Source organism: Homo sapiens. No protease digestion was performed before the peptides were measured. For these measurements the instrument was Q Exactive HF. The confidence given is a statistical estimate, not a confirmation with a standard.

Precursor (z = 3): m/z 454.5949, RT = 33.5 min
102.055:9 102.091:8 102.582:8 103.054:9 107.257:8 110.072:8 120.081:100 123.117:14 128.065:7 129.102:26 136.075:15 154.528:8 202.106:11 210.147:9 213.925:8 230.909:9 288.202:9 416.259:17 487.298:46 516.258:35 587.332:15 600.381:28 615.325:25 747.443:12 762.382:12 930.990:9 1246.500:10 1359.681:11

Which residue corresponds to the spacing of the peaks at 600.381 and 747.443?
They sit 147.062 apart, and that matches phenylalanine (F) (residue mass 147.068).

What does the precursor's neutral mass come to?
First m/z − 1.00728, then × 3: 1360.763 Da.

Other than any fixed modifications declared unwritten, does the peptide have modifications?
Nope.

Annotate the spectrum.
- b2-NH3++, 120.081
- y4, 487.298
- b4, 516.258
- y5, 600.381
- b5, 615.325
- y3, 416.259
- a5, 587.332
- y6, 747.443
- y2, 288.202
- E immonium, 102.055

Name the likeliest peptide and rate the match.
RVMEVFLAQLR
Assignment confidence: 0.99

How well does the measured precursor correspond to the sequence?
The computed m/z is 454.5956; the error is therefore -1.5 ppm.